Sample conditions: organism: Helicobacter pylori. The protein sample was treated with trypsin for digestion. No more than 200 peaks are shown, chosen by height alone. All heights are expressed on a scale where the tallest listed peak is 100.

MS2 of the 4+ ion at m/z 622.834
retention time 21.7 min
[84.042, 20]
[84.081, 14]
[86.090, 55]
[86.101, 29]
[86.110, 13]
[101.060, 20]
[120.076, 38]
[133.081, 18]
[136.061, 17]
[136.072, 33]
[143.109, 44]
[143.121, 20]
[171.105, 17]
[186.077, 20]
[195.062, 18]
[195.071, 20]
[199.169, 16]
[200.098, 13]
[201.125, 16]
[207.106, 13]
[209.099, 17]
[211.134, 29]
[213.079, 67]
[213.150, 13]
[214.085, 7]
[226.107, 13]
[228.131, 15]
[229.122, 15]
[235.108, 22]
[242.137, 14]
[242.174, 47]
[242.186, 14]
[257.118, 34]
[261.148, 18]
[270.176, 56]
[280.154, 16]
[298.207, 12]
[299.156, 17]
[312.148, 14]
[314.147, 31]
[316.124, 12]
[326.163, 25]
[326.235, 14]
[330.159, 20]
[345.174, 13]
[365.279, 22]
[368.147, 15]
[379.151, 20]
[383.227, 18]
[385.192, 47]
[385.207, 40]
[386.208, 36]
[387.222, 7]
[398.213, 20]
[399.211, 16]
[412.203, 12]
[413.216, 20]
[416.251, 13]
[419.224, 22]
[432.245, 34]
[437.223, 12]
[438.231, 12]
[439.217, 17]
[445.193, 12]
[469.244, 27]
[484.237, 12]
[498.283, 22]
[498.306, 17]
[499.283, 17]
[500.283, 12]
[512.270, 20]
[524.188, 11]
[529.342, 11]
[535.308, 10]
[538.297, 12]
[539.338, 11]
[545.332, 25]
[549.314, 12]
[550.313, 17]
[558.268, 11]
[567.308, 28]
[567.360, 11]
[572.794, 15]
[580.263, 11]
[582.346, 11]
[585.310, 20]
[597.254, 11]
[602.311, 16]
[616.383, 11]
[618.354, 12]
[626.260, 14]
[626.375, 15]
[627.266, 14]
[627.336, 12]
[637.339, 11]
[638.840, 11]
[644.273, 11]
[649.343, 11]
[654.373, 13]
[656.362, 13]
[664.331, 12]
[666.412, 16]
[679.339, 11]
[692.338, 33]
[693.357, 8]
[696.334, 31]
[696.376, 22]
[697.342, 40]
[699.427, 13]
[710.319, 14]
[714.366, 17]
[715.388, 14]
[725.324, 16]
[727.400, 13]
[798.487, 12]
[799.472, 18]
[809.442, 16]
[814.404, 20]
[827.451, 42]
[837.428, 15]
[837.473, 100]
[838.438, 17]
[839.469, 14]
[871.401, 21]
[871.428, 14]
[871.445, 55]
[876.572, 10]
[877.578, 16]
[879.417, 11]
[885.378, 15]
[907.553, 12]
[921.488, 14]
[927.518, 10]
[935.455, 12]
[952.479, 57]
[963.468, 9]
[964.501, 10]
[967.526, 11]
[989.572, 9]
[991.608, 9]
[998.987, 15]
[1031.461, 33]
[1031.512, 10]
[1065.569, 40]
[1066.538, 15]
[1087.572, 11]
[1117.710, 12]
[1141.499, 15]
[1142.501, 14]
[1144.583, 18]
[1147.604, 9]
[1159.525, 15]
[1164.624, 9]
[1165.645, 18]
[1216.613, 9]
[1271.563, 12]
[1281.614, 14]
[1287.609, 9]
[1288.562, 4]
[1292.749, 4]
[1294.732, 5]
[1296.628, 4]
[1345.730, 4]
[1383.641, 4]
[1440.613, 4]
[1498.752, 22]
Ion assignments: y3 +HNK 398.213, y4 +A 469.244, y8 837.473, y8^2 419.224, y9 +D 952.479, y10 +I 1065.569, y11 +V 1164.624, b2 +[Carbamidomethyl]-IV 270.176, b3 +D 385.207, b4 +L 498.283, b6 +SE 714.366, b7 +I 827.451, y9-NH3 935.455, y11-NH3 1147.604, y13-H2O 1345.730, b5-H2O 567.308, b7-H2O 809.442, a2 242.186, internal NAQ 314.147, internal NAQV 413.216, internal DLSE 445.193, imm. K-NH3 84.081
Best match: [Carbamidomethyl]-IVDLSEIIANAQVIDPSALAHNK, probability 0.35; else something unlisted, probability 0.65